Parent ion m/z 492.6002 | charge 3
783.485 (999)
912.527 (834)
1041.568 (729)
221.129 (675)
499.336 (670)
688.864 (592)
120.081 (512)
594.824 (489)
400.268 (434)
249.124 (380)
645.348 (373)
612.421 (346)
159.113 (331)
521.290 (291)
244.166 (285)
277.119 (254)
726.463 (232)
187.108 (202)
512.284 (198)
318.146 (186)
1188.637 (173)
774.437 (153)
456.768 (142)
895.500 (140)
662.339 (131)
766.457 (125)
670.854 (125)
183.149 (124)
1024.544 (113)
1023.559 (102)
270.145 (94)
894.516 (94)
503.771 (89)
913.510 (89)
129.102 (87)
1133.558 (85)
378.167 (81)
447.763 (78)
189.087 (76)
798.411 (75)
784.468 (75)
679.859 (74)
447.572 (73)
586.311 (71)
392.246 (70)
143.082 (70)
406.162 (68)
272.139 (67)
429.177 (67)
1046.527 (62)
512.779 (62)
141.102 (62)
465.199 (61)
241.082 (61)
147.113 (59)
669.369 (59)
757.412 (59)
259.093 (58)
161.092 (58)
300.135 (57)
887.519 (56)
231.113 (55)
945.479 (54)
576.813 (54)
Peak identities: 120.081 is Imm-F, 129.102 is y1-H2O, 147.113 is y1, 159.113 is a2, 161.092 is internal-ST-CO, 187.108 is b2, 189.087 is internal-ST, 221.129 is internal-TF-CO, 231.113 is internal-TF-H2O, 241.082 is internal-EE-H2O, 244.166 is y2, 249.124 is internal-TF, 259.093 is internal-EE, 270.145 is b3-H2O, 277.119 is internal-FE, 378.167 is internal-TFE, 392.246 is y7^2, 400.268 is y3, 406.162 is internal-FEE, 447.763 is y8-H2O^2, 456.768 is y8^2, 465.199 is internal-STFE, 499.336 is y4, 512.284 is y9-H2O^2, 512.779 is y9-NH3^2, 521.290 is y9^2, 586.311 is y10-NH3^2, 594.824 is y10^2, 612.421 is y5, 645.348 is y11^2, 679.859 is y12-H2O^2, 688.864 is y12^2, 726.463 is y6, 766.457 is y7-NH3, 783.485 is y7, 894.516 is y8-H2O, 895.500 is y8-NH3, 912.527 is y8, 1023.559 is y9-H2O, 1024.544 is y9-NH3, 1041.568 is y9, 1188.637 is y10
Assignment: VSTFEEGNLVRPK
Confidence in the match: 0.99
Modifications: none
Bond coverage: 12 of 12
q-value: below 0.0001
Protein: Methyltransferase domain-containing protein (KIW84_073689, A0A9D4VQQ2)
Position in protein: 48-60
Species: Pisum sativum
Neutral mass: 1474.779 Da
Order taken from the database: none

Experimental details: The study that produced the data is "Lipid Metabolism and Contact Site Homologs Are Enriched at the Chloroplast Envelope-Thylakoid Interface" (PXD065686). This one is from Lathyrus oleraceus. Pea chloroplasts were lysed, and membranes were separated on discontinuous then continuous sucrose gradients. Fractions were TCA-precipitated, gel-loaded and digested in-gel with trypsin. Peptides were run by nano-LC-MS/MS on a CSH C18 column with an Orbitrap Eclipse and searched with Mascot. The sample: material: chloroplast membrane fraction; extract: sucrose gradient membrane fraction, in-gel tryptic digest. The digesting enzyme was trypsin. Instrument of acquisition: Orbitrap Eclipse.